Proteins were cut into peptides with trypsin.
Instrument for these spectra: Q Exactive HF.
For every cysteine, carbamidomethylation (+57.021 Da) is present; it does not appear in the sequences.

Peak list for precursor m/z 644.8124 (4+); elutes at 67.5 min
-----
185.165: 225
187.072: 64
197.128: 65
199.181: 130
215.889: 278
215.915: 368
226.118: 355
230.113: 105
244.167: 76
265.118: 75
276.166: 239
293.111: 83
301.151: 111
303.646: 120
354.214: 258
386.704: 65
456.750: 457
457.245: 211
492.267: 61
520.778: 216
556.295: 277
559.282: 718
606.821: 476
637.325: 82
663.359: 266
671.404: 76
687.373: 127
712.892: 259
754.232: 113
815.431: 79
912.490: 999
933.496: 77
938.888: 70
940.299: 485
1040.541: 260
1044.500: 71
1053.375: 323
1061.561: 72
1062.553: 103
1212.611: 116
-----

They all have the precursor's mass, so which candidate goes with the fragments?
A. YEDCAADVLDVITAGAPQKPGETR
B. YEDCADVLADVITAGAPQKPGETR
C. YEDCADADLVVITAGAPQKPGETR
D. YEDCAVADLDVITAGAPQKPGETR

YEDCADADLVVITAGAPQKPGETR, choice C.

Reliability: 99%
Peak labels:
276.166  y2
559.282  y5
687.373  y6
815.431  y7
912.490  y8
456.750  y8++
492.267  y9++
1040.541  y10
520.778  y10++
556.295  y11++
1212.611  y12
606.821  y12++
663.359  y13++
712.892  y14++
293.111  b2
754.232  b6
940.299  b8
1053.375  b9
265.118  a2
187.072  int. AD
226.118  int. PQ
230.113  int. TAG
301.151  int. TAGA
354.214  int. PQK
637.325  int. PQKPGE